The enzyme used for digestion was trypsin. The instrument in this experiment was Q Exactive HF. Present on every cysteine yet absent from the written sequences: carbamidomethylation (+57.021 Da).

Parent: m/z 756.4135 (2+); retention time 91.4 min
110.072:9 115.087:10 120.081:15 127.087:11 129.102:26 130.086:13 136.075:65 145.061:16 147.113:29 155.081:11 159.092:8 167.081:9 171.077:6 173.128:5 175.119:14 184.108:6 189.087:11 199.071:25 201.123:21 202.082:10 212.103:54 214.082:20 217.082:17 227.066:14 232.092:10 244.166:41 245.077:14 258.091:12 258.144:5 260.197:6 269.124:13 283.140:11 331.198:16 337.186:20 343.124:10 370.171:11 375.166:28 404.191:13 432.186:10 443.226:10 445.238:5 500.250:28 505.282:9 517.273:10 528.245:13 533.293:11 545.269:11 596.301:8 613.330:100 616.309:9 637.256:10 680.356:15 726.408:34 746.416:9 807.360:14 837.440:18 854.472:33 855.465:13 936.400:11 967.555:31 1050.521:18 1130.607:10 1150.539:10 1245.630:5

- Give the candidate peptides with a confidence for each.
  LGPNYLQLPANSPK (prob. 99%)

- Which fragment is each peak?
  y1-H2O = 129.102, y1-NH3 = 130.086, imm(Y) = 136.075, y1 = 147.113, y2 = 244.166, internal-GPN = 269.124, internal-PAN = 283.140, y3 = 331.198, internal-PANS = 370.171, internal-PNY = 375.166, internal-GPNY = 432.186, y4 = 445.238, a5 = 517.273, b5-NH3 = 528.245, b5 = 545.269, y6-NH3 = 596.301, y6 = 613.330, internal-PNYLQ = 616.309, y7 = 726.408, y8-NH3 = 837.440, y8 = 854.472, y9 = 967.555, y10 = 1130.607

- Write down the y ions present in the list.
  y1, y2, y3, y4, y6, y7, y8, y9 and y10.

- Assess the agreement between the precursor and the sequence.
  The m/z should be 756.4145 in theory, so the error is -1.3 ppm.

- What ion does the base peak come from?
  m/z 613.330 is y6: the last 6 residues (PANSPK), charge 1+.

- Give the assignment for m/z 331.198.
  m/z 331.198 is due to y3, that is, the last 3 residues (SPK), charge 1+.